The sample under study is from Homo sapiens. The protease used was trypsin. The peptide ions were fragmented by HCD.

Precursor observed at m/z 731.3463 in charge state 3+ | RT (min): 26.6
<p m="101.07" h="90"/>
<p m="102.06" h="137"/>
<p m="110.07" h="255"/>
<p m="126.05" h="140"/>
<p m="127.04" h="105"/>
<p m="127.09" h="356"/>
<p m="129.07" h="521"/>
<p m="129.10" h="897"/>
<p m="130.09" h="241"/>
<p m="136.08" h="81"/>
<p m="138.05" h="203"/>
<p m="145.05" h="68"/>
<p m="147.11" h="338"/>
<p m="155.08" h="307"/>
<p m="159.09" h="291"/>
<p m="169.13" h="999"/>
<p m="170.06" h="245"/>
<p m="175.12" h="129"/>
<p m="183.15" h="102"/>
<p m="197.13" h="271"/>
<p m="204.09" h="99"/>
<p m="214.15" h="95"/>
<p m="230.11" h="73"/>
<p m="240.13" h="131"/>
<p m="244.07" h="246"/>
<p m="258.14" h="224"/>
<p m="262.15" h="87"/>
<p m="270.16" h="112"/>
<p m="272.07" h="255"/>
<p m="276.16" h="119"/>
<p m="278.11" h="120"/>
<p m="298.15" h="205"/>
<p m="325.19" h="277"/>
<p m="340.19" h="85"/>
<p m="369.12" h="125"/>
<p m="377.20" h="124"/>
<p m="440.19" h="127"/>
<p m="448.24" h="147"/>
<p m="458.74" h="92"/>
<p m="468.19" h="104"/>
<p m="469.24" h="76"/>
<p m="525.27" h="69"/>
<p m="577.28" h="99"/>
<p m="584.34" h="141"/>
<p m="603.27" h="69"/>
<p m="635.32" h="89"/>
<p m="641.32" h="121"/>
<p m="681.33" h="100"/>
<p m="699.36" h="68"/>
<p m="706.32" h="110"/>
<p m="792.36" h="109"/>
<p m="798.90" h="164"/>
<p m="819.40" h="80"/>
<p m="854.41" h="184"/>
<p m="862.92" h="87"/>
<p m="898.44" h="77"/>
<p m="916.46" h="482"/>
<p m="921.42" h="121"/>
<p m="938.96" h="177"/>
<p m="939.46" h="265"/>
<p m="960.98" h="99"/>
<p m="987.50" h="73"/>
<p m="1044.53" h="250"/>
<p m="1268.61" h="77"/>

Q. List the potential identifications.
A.
1) [Gln->pyro-Glu]-QC[Carbamidomethyl]PVQAEKSHGAPLEEATEK (0.99)

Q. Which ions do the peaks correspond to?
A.
imm(Q) 101.07
imm(E) 102.06
imm(H) 110.07
y1-H2O 129.10
y1-NH3 130.09
y1 147.11
a2 244.07
y2-H2O 258.14
b2 272.07
y2 276.16
internal-PVQ 325.19
internal-PLE 340.19
b3 369.12
y3 377.20
a4 440.19
y4 448.24
y8(2+) 458.74
b4 468.19
internal-PVQAE 525.27
y5 577.28
b11(2+) 603.27
y6 706.32
y15(2+) 798.90
y16-NH3(2+) 854.41
y16(2+) 862.92
y8-H2O 898.44
y8 916.46
y18(2+) 960.98
y9 987.50
y10 1044.53
y12 1268.61